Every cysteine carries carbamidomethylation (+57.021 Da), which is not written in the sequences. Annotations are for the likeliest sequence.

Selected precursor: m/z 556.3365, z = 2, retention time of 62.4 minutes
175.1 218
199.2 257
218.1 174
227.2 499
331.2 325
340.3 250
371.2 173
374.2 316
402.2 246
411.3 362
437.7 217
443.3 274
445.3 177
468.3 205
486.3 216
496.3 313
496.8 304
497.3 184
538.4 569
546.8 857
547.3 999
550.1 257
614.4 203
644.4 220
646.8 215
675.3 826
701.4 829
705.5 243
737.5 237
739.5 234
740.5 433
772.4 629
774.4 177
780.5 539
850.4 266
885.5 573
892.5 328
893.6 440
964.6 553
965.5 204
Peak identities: parent-H2O++ (547.3); y7 (701.4); y8 (772.4); y9 (885.5); b2 (227.2); b4 (411.3); y9++ (443.3); a2 (199.2); b3 (340.3); b8-H2O (705.5); y6 (644.4); y4 (486.3); b5 (468.3); y3-H2O (371.2)
Potential peptides:
* ILIAGGTPIEK (0.99)
Mods: none
Monoisotopic mass: 1110.6649 Da
Explained intensity: 39%
Bond coverage: 5 of 10
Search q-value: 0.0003
Taxon: Prymnesium parvum
Precursor neutral mass: 1110.658 Da
Residues whose order the peaks leave open: G6-T7, P8-K11

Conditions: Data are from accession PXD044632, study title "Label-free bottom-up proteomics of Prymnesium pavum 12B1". Species sampled: Prymnesium parvum. The sample: strain: 12B1; material: lyophilized cell pellet; extract: tryptic peptides (urea/SDS lysate). Proteins were proteolysed with trypsin. MS2 spectra: CID, acquired on Orbitrap Fusion. MS2 resolution: low (0.5 m/z tolerance).